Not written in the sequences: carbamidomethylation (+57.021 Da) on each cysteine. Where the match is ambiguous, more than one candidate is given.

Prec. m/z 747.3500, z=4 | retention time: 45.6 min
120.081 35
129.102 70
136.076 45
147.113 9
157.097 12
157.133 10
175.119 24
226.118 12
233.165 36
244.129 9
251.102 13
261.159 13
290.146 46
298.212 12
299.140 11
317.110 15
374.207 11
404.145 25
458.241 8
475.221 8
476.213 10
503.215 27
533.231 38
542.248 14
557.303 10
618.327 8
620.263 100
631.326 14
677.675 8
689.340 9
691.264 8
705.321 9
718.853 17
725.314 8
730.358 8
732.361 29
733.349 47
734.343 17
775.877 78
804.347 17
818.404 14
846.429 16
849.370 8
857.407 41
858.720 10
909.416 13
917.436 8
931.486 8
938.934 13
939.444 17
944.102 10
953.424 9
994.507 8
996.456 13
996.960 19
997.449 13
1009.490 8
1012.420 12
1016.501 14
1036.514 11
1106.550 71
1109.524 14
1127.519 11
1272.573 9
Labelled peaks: 175.119 -> y1 | 290.146 -> y2 | 476.213 -> y4 | 533.231 -> y5 | 620.263 -> y6 | 733.349 -> y7 | 846.429 -> y8 | 1009.490 -> y9 | 1106.550 -> y10 | 732.361 -> y14++ | 775.877 -> y15++ | 857.407 -> y16++ | 938.934 -> y17++ | 996.456 -> y18++ | 1127.519 -> b20++ | 705.321 -> b7-NH3 | 129.102 -> GV-CO internal | 157.097 -> GV internal | 244.129 -> DK internal | 251.102 -> YS internal | 317.110 -> SGGD internal | 374.207 -> PYL internal | 136.076 -> imm. Y | 939.444 -> y17++ M+1 | 996.960 -> y18++ M+1
Peptide candidates:
* GHEKGVNCIDYYSGGDKPYLISGADDR	fairly confident
Molecular formula: C128H192N36O45S; Theoretical neutral mass: 2985.3563 Da; Bond coverage: 14 of 26; From protein: Coatomer subunit beta' (COPB2, P35606); Neutral mass: 2985.371 Da; Residues the ladder does not order: G1-I9, G14-K17, A24-D25

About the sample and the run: Species of origin: Homo sapiens. The fragmentation method was HCD.